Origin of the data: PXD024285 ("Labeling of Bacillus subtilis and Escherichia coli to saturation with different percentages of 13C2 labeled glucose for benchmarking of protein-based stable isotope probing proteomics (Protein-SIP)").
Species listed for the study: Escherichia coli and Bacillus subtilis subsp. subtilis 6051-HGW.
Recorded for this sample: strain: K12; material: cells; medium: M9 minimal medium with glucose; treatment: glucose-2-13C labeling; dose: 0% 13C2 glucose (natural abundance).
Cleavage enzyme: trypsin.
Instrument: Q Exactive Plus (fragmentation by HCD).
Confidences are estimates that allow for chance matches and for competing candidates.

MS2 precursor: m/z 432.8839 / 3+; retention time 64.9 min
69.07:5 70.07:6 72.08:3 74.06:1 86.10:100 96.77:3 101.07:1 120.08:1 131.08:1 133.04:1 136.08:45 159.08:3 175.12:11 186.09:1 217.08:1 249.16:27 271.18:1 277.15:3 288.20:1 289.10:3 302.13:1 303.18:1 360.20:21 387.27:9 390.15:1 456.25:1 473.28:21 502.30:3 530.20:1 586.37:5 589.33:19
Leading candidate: GTC[Carbamidomethyl]QTYILGQR (0.99)
Error: +0.5 ppm; Intensity explained: 82%; Bonds covered: 6 of 10; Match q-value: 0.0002; From protein: Osmotically-inducible putative lipoprotein OsmE (osmE, P0ADB2); Location: 66-76; Organism: Escherichia coli
Marked peaks: y1 (175.12), y2 (303.18), y3 (360.20), y4 (473.28), y5 (586.37), b2 (159.08), y4-NH3 (456.25), b5-H2O (530.20), a2 (131.08), GQ internal (186.09), YI-CO internal (249.16), YI internal (277.15), C[Carbamidomethyl]Q internal (289.10), TC[Carbamidomethyl]Q internal (390.15), immonium T (74.06), immonium L/I (86.10), immonium Q (101.07), immonium C(cam) (133.04), immonium Y (136.08)